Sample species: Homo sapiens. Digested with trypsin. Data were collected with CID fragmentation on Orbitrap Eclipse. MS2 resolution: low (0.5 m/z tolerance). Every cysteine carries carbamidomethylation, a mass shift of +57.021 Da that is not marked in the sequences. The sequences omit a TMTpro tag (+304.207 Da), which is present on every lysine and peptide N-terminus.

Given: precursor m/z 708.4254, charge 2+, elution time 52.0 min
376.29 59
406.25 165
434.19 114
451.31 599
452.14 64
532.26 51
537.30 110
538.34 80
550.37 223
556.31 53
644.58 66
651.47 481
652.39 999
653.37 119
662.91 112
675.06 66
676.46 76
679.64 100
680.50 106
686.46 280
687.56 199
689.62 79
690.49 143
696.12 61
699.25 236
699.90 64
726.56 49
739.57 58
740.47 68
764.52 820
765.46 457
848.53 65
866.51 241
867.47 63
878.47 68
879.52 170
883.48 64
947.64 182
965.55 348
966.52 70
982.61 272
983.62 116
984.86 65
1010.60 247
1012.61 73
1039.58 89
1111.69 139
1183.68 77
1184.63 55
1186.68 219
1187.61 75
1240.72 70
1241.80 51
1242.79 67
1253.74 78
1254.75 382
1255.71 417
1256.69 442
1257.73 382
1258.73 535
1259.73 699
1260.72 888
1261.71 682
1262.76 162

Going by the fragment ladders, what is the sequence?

Since the precursor at m/z 708.4254 has charge 2+, its neutral mass is 1414.836 Da.

The y series goes from the C-terminus, and its starting value is water plus a proton (19.018):
y1 451.31: +432.29 = K(+304.21)
y2 550.37: +99.06 = V
y3 651.47: +101.10 = T
y4 764.52: +113.05 = L/I
y5 879.52: +115.00 = D
y6 1010.60: +131.08 = M
Interval from the last y ion to the full peptide (MH+): 405.24 = T with the terminal +304.21

b ions, from the N-terminus, starting at a proton (1.007):
b1 406.25: +405.24 = T with the terminal +304.21
b2 537.30: +131.05 = M
b3 652.39: +115.09 = D
b5 866.51: +214.12 = perhaps D + V, or L/I + T (order unknown)
b6 965.55: +99.04 = V
Mass difference, last b ion to MH+ minus H2O: 432.28 = K(+304.21)

The peptide matched here is TMDITVK; its mass is calculated as 1414.835 Da. The steps do not tell L from I, so the letters chosen there are not shown by the ladders.

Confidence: 0.99
What each peak is: 406.25 -> b1, 451.31 -> y1, 452.14 -> y1 isotope, 537.30 -> b2, 550.37 -> y2, 651.47 -> y3, 652.39 -> b3, 653.37 -> b3 isotope, 699.25 -> parent-H2O^2+, 764.52 -> y4, 848.53 -> b5-H2O, 866.51 -> b5, 867.47 -> b5 isotope, 879.52 -> y5, 965.55 -> b6, 966.52 -> b6 isotope, 1010.60 -> y6